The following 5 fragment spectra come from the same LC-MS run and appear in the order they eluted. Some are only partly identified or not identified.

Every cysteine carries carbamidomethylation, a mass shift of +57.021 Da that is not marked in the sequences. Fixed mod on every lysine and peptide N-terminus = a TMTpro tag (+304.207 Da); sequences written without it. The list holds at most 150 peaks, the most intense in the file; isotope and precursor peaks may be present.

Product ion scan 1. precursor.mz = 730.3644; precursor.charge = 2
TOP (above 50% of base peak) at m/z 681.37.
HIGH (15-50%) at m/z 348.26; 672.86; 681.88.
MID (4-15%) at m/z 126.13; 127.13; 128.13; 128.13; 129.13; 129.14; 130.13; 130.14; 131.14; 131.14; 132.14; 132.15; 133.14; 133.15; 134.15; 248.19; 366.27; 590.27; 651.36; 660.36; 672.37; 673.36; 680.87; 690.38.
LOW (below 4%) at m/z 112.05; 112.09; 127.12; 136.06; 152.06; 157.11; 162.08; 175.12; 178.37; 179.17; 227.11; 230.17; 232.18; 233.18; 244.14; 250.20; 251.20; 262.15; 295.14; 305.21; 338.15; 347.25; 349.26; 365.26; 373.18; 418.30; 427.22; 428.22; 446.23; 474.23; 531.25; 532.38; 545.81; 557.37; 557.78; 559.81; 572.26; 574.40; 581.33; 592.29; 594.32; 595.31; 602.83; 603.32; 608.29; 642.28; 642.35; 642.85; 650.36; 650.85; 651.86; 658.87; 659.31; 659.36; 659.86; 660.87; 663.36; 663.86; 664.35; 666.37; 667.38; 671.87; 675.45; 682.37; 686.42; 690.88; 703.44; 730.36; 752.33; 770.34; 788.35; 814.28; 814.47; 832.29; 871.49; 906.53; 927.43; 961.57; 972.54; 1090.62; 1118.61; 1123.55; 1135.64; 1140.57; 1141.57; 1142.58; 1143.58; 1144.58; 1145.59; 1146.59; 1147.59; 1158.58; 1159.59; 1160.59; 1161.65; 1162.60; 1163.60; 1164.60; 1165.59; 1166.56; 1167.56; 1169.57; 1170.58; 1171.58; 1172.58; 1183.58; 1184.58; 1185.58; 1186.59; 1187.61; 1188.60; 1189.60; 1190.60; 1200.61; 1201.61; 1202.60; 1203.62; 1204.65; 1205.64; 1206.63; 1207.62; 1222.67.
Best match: LREQGTES[+79.9663]R
Assignment confidence: near certain, 99%
Marked peaks:
112.09  R-NH3 immonium
126.13  tag reporter
127.12  tag reporter
127.13  tag reporter
128.13  tag reporter
128.13  tag reporter
129.13  tag reporter
129.14  tag reporter
130.13  tag reporter
130.14  tag reporter
131.14  tag reporter
131.14  tag reporter
132.14  tag reporter
132.15  tag reporter
133.14  tag reporter
133.15  tag reporter
134.15  tag reporter
157.11  y1-H2O
175.12  y1
244.14  y2-H3PO4
305.21  intact tag
373.18  y3-H3PO4
418.30  b1
474.23  y4-H3PO4
531.25  y5-H3PO4
557.37  b2-NH3
559.81  b7^2+
574.40  b2
594.32  b8-H3PO4^2+
659.31  y6-H3PO4
675.45  a3
681.37  precursor-H3PO4^2+
681.88  precursor-H3PO4^2+ isotope
686.42  b3-NH3
703.44  b3
730.36  precursor^2+
788.35  y7-H3PO4
814.47  b4-NH3
871.49  b5-NH3
972.54  b6-NH3
1090.62  a7
1118.61  b7

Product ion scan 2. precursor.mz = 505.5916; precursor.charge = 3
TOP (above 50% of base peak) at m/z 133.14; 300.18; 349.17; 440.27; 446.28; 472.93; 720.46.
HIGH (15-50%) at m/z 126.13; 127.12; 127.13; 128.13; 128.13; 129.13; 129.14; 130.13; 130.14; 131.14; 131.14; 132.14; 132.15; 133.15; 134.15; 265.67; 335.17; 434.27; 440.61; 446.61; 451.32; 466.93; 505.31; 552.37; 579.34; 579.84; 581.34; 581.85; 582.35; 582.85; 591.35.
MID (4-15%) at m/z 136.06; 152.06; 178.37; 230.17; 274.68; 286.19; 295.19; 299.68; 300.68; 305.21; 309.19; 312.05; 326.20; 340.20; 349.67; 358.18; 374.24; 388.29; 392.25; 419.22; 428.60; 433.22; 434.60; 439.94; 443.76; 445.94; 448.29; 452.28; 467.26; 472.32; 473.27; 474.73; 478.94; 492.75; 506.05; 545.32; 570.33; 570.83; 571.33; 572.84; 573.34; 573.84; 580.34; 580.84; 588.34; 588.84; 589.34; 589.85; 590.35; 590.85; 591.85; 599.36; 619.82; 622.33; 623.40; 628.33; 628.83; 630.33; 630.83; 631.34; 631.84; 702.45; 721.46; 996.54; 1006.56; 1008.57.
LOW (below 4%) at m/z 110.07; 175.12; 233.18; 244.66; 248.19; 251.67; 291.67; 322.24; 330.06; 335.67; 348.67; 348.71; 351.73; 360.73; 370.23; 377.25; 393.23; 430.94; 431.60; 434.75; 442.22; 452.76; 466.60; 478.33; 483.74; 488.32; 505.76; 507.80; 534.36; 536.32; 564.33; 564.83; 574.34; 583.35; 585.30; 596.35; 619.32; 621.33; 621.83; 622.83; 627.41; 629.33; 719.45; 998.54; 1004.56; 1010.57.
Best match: S[+79.9663]RS[+79.9663]PATK
Assignment confidence: near certain, 99%
Marked peaks:
126.13  tag reporter
127.12  tag reporter
127.13  tag reporter
128.13  tag reporter
128.13  tag reporter
129.13  tag reporter
129.14  tag reporter
130.13  tag reporter
130.14  tag reporter
131.14  tag reporter
131.14  tag reporter
132.14  tag reporter
132.15  tag reporter
133.14  tag reporter
133.15  tag reporter
134.15  tag reporter
265.67  b2-H3PO4^2+
305.21  intact tag
349.17  b3-H3PO4^2+
349.67  b3-H3PO4^2+ isotope
351.73  y4-H2O^2+
360.73  y4^2+
433.22  b5-H3PO4^2+
451.32  y1
472.93  precursor-H3PO4^3+
473.27  precursor-H3PO4^3+ isotope
483.74  b6-H3PO4^2+
534.36  y2-H2O
552.37  y2
623.40  y3
702.45  y4-H2O
720.46  y4
721.46  y4 isotope

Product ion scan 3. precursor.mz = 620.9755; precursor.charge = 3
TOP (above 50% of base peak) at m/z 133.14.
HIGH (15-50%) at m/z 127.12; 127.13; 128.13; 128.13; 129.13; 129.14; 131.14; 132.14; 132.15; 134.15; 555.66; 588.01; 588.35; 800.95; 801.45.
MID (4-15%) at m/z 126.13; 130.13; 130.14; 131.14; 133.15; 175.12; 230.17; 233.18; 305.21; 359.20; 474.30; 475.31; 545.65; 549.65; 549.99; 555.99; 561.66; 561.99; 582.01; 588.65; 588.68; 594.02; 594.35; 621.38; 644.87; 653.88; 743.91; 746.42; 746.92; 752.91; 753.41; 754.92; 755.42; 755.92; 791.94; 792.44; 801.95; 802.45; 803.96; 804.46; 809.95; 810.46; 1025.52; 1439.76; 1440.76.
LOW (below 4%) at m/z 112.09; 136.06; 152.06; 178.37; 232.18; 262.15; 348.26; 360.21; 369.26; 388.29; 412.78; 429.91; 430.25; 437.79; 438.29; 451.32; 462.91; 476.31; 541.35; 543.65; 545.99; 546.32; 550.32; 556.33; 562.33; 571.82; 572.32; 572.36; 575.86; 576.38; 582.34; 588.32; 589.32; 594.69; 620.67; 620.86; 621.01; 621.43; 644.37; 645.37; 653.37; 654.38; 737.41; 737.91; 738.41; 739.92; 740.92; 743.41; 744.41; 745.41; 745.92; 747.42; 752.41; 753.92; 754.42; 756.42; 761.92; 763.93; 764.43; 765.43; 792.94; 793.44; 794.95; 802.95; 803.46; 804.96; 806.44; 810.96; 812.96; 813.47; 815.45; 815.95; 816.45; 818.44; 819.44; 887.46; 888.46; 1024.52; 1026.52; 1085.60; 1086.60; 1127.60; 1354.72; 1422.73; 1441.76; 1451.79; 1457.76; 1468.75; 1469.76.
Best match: KSGSIS[+79.9663]SS[+79.9663]PSR
Assignment confidence: toss-up, 55%
Not ruled out: KSGSIS[+79.9663]S[+79.9663]SPSR - long shot, 20%; KSGSISS[+79.9663]S[+79.9663]PSR - long shot, 10%
Too few site-determining ions to place the modification firmly.
Marked peaks, taking the likeliest candidate:
112.09  R-NH3 immonium
126.13  tag reporter
127.12  tag reporter
127.13  tag reporter
128.13  tag reporter
128.13  tag reporter
129.13  tag reporter
129.14  tag reporter
130.13  tag reporter
130.14  tag reporter
131.14  tag reporter
131.14  tag reporter
132.14  tag reporter
132.15  tag reporter
133.14  tag reporter
133.15  tag reporter
134.15  tag reporter
175.12  y1
262.15  y2
305.21  intact tag
359.20  y3
360.21  y3 isotope
369.26  b1^2+
412.78  b2^2+
541.35  b5^2+
575.86  b6-H3PO4^2+
588.32  precursor-H3PO4^3+

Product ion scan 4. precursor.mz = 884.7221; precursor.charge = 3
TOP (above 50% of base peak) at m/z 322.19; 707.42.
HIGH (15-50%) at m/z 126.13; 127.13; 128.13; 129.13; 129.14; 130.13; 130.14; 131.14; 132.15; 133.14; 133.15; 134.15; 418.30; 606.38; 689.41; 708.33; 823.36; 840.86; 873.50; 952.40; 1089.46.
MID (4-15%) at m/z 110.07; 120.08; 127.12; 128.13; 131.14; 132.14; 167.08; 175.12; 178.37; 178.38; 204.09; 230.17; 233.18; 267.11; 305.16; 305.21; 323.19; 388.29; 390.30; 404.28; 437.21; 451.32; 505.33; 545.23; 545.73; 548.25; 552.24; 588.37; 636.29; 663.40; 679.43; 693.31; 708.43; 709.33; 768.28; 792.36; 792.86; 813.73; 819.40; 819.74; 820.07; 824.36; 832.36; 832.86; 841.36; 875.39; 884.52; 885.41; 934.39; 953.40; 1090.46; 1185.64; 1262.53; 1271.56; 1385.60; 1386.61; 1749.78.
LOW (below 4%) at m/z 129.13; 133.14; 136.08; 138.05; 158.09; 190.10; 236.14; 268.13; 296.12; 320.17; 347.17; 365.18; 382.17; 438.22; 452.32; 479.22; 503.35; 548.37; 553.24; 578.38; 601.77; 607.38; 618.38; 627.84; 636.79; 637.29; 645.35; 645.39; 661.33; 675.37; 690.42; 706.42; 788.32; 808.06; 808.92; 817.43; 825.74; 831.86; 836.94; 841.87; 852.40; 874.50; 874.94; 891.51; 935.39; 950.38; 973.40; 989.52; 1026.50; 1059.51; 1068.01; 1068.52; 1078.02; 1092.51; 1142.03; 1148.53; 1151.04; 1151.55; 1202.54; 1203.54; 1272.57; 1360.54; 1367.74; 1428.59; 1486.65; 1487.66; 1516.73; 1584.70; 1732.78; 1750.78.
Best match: LSTTPS[+79.9663]PTNS[+79.9663]LHEDGVDDFR
Assignment confidence: near certain, 98%
Marked peaks:
110.07  H immonium
120.08  F immonium
126.13  tag reporter
127.12  tag reporter
127.13  tag reporter
128.13  tag reporter
128.13  tag reporter
129.13  tag reporter
129.13  tag reporter
129.14  tag reporter
130.13  tag reporter
130.14  tag reporter
131.14  tag reporter
131.14  tag reporter
132.14  tag reporter
132.15  tag reporter
133.14  tag reporter
133.14  tag reporter
133.15  tag reporter
134.15  tag reporter
158.09  y1-NH3
175.12  y1
267.11  int HE
305.16  y2-NH3
305.21  intact tag
322.19  y2
323.19  y2 isotope
390.30  a1
418.30  b1
437.21  y3
438.22  y3 isotope
505.33  b2
545.23  y9^2+
545.73  y9^2+ isotope
552.24  y4
553.24  y4 isotope
578.38  a3
588.37  b3-H2O
601.77  y10^2+
606.38  b3
607.38  b3 isotope
636.29  y11-H3PO4^2+
636.79  y11-H3PO4^2+ isotope
637.29  y11-H3PO4^2+ 2nd isotope
679.43  a4
689.41  b4-H2O
690.42  b4-H2O isotope
693.31  y12-H3PO4^2+
707.42  b4
708.33  y6
708.43  b4 isotope
709.33  y6 isotope
792.36  y14-H3PO4^2+
792.86  y14-H3PO4^2+ isotope
823.36  y7
824.36  y7 isotope
873.50  b6-H3PO4
874.50  b6-H3PO4 isotope
934.39  y8-H2O
935.39  y8-H2O isotope
952.40  y8
953.40  y8 isotope
1089.46  y9
1090.46  y9 isotope
1185.64  b9-H3PO4
1202.54  y10
1203.54  y10 isotope
1271.56  y11-H3PO4
1272.57  y11-H3PO4 isotope
1385.60  y12-H3PO4
1386.61  y12-H3PO4 isotope
1486.65  y13-H3PO4
1487.66  y13-H3PO4 isotope

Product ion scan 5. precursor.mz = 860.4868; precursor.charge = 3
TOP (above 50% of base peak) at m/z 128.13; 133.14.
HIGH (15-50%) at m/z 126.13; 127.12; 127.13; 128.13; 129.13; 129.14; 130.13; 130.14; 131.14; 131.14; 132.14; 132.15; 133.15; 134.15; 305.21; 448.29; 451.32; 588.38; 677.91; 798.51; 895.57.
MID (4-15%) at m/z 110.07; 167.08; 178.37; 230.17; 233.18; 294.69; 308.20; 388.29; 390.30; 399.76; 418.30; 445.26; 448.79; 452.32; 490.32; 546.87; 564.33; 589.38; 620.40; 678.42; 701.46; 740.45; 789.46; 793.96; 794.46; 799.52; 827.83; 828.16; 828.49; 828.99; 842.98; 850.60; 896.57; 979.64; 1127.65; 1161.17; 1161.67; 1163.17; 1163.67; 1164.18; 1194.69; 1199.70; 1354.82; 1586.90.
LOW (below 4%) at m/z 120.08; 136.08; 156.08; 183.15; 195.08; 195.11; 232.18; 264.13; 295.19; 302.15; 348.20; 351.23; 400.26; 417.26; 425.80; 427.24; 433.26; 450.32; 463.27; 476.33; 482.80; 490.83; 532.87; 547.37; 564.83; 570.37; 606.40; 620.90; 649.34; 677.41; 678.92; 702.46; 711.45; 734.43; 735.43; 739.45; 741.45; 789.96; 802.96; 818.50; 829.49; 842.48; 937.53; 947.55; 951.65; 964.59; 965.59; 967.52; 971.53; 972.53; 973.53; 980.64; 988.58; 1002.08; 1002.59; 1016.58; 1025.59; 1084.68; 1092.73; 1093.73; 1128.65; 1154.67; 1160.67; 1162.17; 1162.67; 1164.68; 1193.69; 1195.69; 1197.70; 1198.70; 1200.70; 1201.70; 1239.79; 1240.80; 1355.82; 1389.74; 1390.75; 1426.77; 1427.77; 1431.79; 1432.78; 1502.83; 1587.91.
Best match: LKELFDYS[+79.9663]PPLHK
Assignment confidence: near certain, 99%
Marked peaks:
110.07  H immonium
120.08  F immonium
126.13  tag reporter
127.12  tag reporter
127.13  tag reporter
128.13  tag reporter
128.13  tag reporter
129.13  tag reporter
129.14  tag reporter
130.13  tag reporter
130.14  tag reporter
131.14  tag reporter
131.14  tag reporter
132.14  tag reporter
132.15  tag reporter
133.14  tag reporter
133.15  tag reporter
134.15  tag reporter
136.08  Y immonium
195.11  int PP
294.69  y2^2+
295.19  y2^2+ isotope
305.21  intact tag
308.20  int PPL
348.20  int PLH
351.23  y3^2+
390.30  a1
399.76  y4^2+
400.26  y4^2+ isotope
418.30  b1
425.80  b2^2+
445.26  int PPLH
448.29  y5^2+
448.79  y5^2+ isotope
451.32  y1
452.32  y1 isotope
482.80  y6-H3PO4^2+
490.32  b3^2+
490.83  b3^2+ isotope
546.87  b4^2+
547.37  b4^2+ isotope
564.33  y7-H3PO4^2+
564.83  y7-H3PO4^2+ isotope
570.37  y2-H2O
588.38  y2
589.38  y2 isotope
620.40  b5^2+
620.90  b5^2+ isotope
677.91  b6^2+
678.42  b6^2+ isotope
678.92  b6^2+ 2nd isotope
701.46  y3
702.46  y3 isotope
793.96  b8-H3PO4^2+
794.46  b8-H3PO4^2+ isotope
798.51  y4
799.52  y4 isotope
827.83  precursor-H3PO4^3+
828.16  precursor-H3PO4^3+ isotope
842.48  b9-H3PO4^2+
842.98  b9-H3PO4^2+ isotope
850.60  b2
895.57  y5
896.57  y5 isotope
947.55  b11-H3PO4^2+
951.65  a3
964.59  y6-H3PO4
965.59  y6-H3PO4 isotope
979.64  b3
980.64  b3 isotope
1092.73  b4
1093.73  b4 isotope
1127.65  y7-H3PO4
1128.65  y7-H3PO4 isotope
1239.79  b5
1240.80  b5 isotope
1354.82  b6
1355.82  b6 isotope
1389.74  y9-H3PO4
1390.75  y9-H3PO4 isotope
1502.83  y10-H3PO4
1586.90  b8-H3PO4
1587.91  b8-H3PO4 isotope

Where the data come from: In terms of species, the sample is from Mus musculus. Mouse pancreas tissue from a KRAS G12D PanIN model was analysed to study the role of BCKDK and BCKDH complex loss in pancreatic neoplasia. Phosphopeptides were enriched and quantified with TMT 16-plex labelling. Pancreas ground under liquid nitrogen, lysed with SDC, S-trap tryptic digestion, TMTpro 16-plex labelling, Fe-NTA phosphopeptide enrichment, nanoLC Orbitrap Fusion Lumos with FAIMS, DDA hrMS2. Sample details: material: pancreas tissue; extract: phosphopeptide enrichment (Fe-NTA). The proteins underwent trypsin digestion. For these measurements the instrument was Orbitrap Fusion Lumos and fragmentation was done by HCD.